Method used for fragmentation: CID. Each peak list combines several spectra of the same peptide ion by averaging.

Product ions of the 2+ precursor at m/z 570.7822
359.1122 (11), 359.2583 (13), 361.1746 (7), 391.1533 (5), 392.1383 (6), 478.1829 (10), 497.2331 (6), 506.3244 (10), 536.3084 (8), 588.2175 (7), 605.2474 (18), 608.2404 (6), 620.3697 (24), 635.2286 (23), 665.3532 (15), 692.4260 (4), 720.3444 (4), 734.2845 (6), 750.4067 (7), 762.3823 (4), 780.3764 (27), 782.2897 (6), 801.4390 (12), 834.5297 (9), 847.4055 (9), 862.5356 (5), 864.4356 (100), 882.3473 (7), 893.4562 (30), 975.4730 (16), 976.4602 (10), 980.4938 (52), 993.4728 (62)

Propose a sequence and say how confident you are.
FEDENFVLK
Conf.: 0.99

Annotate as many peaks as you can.
359.26: y3, 506.32: y4, 620.37: y5, 864.44: y7, 993.47: y8, 497.23: y8^2, 392.14: b3, 635.23: b5, 782.29: b6, 847.41: y7-NH3, 975.47: y8-H2O, 359.11: internal DEN, 391.15: internal ENF, 976.46: y8-H2O+i

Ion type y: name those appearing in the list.
y3, y4, y5, y7 and y8.

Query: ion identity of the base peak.
The peak at m/z 864.4356 belongs to y7, i.e. the last 7 residues (DENFVLK), charge 1+.

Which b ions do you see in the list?
b3, b5 and b6.

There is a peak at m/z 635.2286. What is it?
Identity of m/z 635.2286: b5 - the first 5 residues (FEDEN), charge 1+.